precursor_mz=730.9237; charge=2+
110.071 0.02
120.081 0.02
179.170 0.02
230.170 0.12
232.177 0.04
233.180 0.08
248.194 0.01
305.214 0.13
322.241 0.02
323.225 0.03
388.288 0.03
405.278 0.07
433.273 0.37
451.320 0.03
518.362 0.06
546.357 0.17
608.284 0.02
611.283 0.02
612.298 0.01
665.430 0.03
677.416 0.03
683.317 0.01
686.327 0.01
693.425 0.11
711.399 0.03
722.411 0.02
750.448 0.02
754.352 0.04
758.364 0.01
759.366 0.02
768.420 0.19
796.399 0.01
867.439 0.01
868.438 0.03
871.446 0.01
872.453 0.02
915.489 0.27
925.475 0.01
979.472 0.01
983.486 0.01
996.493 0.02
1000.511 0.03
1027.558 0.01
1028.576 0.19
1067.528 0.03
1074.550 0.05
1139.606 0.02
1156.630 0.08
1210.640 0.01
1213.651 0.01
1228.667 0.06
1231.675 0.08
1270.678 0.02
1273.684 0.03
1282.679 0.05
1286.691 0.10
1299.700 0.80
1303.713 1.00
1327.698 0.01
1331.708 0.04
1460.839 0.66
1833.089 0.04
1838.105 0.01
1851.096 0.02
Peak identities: y1 (451.320), y3 (711.399), y4 (768.420), y5 (915.489), y6 (1028.576), b1 (433.273), b2 (546.357), b3 (693.425), b4 (750.448), a1 (405.278), a2 (518.362), a3 (665.430), precursor-NH3 2+ (722.411), precursor (1460.839), immonium F (120.081), intact tag (305.214)
Sequence: [+304.2071]-QIFGD[-18.0106]YK[+304.2071] (prob. 90%)
Monoisotopic mass: 1459.8320 Da; Precursor mass error: +0.5 ppm; Share of listed intensity explained: 43%; Backbone bonds with an ion: 5 of 6; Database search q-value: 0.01

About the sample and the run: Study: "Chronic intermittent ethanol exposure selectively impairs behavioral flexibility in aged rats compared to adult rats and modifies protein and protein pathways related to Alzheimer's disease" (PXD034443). Source organism: Rattus norvegicus. Experimental condition: material: hippocampus; time: aged (70 weeks old at start); tmt mix: ethanol gavage and water gavage rats; fraction: 20. Proteins were digested with trypsin. Which instrument? Q Exactive HF.